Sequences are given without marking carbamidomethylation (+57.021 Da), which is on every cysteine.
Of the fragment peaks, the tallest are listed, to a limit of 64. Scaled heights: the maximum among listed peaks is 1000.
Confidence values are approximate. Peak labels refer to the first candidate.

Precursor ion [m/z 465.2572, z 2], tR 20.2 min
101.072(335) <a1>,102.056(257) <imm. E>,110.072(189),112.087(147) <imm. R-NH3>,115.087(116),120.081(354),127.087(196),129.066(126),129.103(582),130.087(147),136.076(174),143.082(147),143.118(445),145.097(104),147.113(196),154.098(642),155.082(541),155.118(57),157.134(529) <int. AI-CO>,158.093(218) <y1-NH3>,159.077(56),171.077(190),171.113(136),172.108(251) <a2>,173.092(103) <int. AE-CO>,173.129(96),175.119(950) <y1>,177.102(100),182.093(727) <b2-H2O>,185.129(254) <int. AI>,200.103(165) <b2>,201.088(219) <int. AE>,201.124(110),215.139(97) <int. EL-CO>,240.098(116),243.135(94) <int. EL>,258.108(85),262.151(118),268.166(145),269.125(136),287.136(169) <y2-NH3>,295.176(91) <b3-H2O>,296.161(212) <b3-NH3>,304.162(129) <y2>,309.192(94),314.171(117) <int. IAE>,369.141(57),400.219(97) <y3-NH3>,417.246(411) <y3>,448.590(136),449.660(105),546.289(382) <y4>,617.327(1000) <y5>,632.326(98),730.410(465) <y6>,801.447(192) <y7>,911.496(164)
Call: QAIAELER (prob. 0.99)
Modified residues: none
Elemental formula: C39H68N12O14
Calculated monoisotopic mass: 928.4978 Da
Intensity explained: 56%
Cleavages seen: 7 of 7
Precursor neutral mass: 928.500 Da

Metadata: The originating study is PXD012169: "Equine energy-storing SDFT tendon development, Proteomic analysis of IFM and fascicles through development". Species sampled: Equus caballus. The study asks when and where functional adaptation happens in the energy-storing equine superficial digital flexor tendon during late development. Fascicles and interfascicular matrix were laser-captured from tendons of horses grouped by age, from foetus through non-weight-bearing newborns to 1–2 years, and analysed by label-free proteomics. Experimental condition: material: superficial digital flexor tendon interfascicular matrix; time: 0 days (not weight-bearing). The enzyme used for digestion was trypsin. The mass spectrometer was Q Exactive.